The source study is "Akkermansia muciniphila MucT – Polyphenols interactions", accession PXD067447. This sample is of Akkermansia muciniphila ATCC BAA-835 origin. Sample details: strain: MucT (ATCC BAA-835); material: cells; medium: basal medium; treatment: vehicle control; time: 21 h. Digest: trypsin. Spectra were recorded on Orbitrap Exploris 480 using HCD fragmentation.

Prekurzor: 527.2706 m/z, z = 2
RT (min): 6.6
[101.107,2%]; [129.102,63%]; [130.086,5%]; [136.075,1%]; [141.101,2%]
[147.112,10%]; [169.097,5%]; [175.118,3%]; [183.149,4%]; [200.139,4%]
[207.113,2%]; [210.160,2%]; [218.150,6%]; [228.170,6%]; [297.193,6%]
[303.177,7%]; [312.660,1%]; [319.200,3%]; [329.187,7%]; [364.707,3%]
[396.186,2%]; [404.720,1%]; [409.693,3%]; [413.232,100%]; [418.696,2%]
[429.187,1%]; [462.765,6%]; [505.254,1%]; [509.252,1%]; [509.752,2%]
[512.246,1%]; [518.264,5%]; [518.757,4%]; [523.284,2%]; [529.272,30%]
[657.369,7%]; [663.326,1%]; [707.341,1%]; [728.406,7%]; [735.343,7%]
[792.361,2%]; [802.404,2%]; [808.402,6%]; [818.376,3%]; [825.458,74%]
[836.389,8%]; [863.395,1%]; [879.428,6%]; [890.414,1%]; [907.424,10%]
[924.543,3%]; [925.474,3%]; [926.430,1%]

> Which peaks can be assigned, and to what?
y1 +K 147.112
y2 +A 218.150
y3 +T 319.200
y6 +ESQ 663.326
b6 735.343
b7 +T 836.389
b7++ 418.696
b8 +A 907.424
y1-H2O 129.102
y1-NH3 130.086
y2-H2O 200.139
y7-NH3 802.404
b7-H2O 818.376
b7-H2O++ 409.693
a2 207.113
a6 707.341
a8 879.428
precursor-H2O++ 518.264
precursor-NH3++ 518.757
imm K 101.107
imm Y 136.075

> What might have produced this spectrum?
AYRESQTAK 99%
Probable co-eluting peptide: KVPAKPEQR (2+, m/z 526.81): y1 175.118, b2 228.170, y2 303.177, y4 529.272, y5 657.369, y6 728.406, y7 825.458